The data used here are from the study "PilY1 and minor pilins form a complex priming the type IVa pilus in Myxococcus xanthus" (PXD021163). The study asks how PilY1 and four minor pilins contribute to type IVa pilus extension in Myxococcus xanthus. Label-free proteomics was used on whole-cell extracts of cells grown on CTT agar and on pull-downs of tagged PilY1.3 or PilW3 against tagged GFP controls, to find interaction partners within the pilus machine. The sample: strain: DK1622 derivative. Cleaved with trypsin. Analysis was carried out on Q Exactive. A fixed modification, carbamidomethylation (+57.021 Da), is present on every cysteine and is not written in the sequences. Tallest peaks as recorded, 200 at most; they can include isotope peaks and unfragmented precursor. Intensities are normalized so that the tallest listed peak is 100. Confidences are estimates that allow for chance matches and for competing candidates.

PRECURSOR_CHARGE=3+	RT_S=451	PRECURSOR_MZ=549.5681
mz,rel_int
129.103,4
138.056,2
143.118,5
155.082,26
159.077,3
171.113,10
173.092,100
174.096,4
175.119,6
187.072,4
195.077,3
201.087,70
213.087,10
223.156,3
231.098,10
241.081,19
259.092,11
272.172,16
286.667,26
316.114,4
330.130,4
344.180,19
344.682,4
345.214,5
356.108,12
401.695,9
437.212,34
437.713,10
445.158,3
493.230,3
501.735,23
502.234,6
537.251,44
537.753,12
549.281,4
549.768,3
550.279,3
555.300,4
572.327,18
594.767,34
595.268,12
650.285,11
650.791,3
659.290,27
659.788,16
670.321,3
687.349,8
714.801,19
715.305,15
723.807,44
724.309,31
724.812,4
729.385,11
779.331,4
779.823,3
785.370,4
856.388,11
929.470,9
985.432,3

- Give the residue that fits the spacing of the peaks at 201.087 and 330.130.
  The gap equals 129.043 and corresponds to glutamate (E), which has a residue mass of 129.043.

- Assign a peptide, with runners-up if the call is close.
  AEEEDAEADDSGRPR
Probability: 99%

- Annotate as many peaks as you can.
  175.119 -> y1, 272.172 -> y2, 572.327 -> y5, 286.667 -> y5^2+, 687.349 -> y6, 344.180 -> y6^2+, 401.695 -> y7^2+, 437.212 -> y8^2+, 501.735 -> y9^2+, 537.251 -> y10^2+, 594.767 -> y11^2+, 659.290 -> y12^2+, 723.807 -> y13^2+, 201.087 -> b2, 330.130 -> b3, 555.300 -> y5-NH3, 670.321 -> y6-NH3, 856.388 -> y8-NH3, 985.432 -> y9-NH3, 650.285 -> y12-H2O^2+, 714.801 -> y13-H2O^2+, 779.331 -> y14-H2O^2+, 779.823 -> y14-NH3^2+, 173.092 -> a2, 159.077 -> internal DA-CO, 187.072 -> internal DA, 231.098 -> internal EE-CO, 241.081 -> internal EE-H2O, 259.092 -> internal EE, 316.114 -> internal EDA, 445.158 -> internal EEDA, 174.096 -> a2 iso1, 344.682 -> y6^2+ iso1, 437.713 -> y8^2+ iso1, 502.234 -> y9^2+ iso1, 537.753 -> y10^2+ iso1, 595.268 -> y11^2+ iso1, 650.791 -> y12-H2O^2+ iso1, 659.788 -> y12^2+ iso1, 715.305 -> y13-H2O^2+ iso1, 724.309 -> y13^2+ iso1, 724.812 -> y13^2+ iso2

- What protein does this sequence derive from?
  Lipoprotein (MXAN_1539, Q1DC33), residues 251 to 265.

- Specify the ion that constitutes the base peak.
  m/z 173.092, ion a2, the first 2 residues (AE), charge 1+, minus CO.